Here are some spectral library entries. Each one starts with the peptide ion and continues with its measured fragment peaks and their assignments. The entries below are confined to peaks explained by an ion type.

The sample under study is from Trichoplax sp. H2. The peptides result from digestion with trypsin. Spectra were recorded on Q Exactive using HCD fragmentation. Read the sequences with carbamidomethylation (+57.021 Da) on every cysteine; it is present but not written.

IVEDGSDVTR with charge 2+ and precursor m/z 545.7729
BEGIN PEAKS
86.10,100 [L/I immonium]
173.13,5 [int VT-CO]
175.12,5 [y1]
185.16,27 [a2]
201.12,8 [int VT]
213.16,11 [b2]
375.23,1 [y3]
634.31,6 [y6]
749.34,8 [y7]
878.38,9 [y8]
977.46,3 [y9]
END PEAKS
Match probability: 95%

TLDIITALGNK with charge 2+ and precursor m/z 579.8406
BEGIN PEAKS
84.08,14 [K-NH3 immonium]
86.10,100 [L/I immonium]
88.04,3 [D immonium]
129.10,25 [y1-H2O]
147.11,13 [y1]
187.14,72 [a2]
215.14,15 [b2]
318.18,7 [y3]
330.17,19 [b3]
603.34,7 [y6]
716.43,11 [y7]
944.54,11 [y9]
END PEAKS
Match probability: 99%